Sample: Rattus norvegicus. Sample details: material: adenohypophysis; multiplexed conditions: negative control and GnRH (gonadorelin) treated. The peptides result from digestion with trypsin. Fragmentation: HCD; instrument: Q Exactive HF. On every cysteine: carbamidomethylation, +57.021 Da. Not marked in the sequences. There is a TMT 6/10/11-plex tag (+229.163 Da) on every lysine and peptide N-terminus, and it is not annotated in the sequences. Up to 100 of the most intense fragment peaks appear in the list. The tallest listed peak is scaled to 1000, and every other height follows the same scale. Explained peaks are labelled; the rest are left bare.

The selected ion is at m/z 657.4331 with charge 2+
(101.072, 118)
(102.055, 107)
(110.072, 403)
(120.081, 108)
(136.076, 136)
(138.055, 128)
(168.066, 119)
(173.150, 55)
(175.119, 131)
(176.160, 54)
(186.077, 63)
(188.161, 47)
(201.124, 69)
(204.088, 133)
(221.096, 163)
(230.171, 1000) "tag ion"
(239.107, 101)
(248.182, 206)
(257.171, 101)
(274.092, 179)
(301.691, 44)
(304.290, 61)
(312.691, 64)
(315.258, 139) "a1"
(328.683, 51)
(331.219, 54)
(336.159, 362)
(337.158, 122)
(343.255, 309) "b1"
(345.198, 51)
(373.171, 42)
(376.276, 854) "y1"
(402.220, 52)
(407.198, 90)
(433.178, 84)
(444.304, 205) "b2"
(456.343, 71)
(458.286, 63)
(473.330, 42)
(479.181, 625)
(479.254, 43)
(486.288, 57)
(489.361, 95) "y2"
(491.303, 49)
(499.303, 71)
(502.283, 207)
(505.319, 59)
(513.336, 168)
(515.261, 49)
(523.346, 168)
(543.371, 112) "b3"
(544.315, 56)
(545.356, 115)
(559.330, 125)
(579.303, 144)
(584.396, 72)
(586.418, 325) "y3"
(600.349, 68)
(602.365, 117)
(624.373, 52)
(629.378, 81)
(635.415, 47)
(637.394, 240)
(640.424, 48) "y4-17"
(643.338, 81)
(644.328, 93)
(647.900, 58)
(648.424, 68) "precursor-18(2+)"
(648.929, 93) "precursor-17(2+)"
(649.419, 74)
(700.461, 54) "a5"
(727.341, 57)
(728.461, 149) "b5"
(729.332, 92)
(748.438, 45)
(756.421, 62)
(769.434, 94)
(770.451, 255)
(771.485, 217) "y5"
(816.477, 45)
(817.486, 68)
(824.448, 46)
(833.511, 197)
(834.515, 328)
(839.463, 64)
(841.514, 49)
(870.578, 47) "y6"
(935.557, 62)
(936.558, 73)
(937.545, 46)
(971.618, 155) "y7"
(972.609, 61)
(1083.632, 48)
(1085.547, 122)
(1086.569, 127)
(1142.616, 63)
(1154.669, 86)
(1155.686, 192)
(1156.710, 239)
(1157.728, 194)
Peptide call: LTVNAPIK
P(correct): 0.95
Next best: none found
Molecular formula: C55[13C]8H110N12[15N]2O15
Precursor mass error: +2.5 ppm
Bonds covered: 6 of 7
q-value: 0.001
Protein match: A-kinase anchor protein SPHKAP (Sphkap, P0C6C0)
Location: 1230-1237
Organism: Rattus norvegicus
Precursor neutral mass: 1312.852 Da
Stretches of unproven order: N4-A5